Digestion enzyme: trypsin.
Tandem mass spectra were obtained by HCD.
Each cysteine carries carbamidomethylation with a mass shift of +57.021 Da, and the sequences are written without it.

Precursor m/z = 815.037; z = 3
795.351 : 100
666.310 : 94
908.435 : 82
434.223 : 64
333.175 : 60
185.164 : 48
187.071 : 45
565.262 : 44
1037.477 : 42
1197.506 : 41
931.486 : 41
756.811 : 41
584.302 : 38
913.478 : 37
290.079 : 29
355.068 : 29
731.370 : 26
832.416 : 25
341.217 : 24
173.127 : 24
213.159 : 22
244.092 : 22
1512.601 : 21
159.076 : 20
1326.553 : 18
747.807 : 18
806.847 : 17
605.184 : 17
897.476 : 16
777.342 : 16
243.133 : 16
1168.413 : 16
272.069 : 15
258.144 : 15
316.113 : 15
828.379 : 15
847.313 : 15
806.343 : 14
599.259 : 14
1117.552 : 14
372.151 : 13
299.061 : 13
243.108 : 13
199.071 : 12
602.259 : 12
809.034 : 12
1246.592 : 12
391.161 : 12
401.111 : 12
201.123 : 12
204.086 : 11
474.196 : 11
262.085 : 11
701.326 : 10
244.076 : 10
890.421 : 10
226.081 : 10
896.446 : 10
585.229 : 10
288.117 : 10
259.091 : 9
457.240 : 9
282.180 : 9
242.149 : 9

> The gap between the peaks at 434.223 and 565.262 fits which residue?
The interval measures 131.039 and matches methionine (M), residue mass 131.040.

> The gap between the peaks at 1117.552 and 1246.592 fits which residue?
A residue mass of 129.043, that of glutamate (E), matches the observed gap of 129.040.

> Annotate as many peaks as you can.
m/z 333.175: y3 +GEK
m/z 434.223: y4 +T
m/z 565.262: y5 +M
m/z 666.310: y6 +T
m/z 795.351: y7 +E
m/z 908.435: y8 +L
m/z 1037.477: y9 +E
m/z 1197.506: y10 +C
m/z 599.259: y10^2
m/z 1326.553: y11 +E
m/z 1512.601: y13 +GE
m/z 756.811: y13^2
m/z 806.343: y14^2 +V
m/z 213.159: b2 +VI
m/z 341.217: b3 +Q
m/z 584.302: b5 +NE
m/z 731.370: b6 +F
m/z 832.416: b7 +T
m/z 931.486: b8 +V
m/z 1117.552: b10 +GE
m/z 1246.592: b11 +E
m/z 258.144: y2-18
m/z 777.342: y7-18
m/z 890.421: y8-18
m/z 747.807: y13-18^2
m/z 913.478: b8-18
m/z 185.164: a2
m/z 809.034: parent-18^3
m/z 159.076: int. TG
m/z 173.127: int. TV-28
m/z 187.071: int. GE
m/z 201.123: int. TV
m/z 226.081: int. NE-18
m/z 242.149: int. IQ
m/z 243.108: int. QN
m/z 243.133: int. EL
m/z 244.092: int. NE
m/z 259.091: int. EE
m/z 262.085: int. EC-28
m/z 272.069: int. EC-18
m/z 288.117: int. TGE
m/z 290.079: int. EC
m/z 316.113: int. GEE
m/z 372.151: int. QNE
m/z 391.161: int. NEF
m/z 806.847: y14^2 M+1

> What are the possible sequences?
VIQNEFTVGEECELETMTGEK, probability 0.99

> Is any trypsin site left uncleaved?
None were missed.

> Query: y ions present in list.
y3, y4, y5, y6, y7, y8, y9, y10, y11, y13 and y14.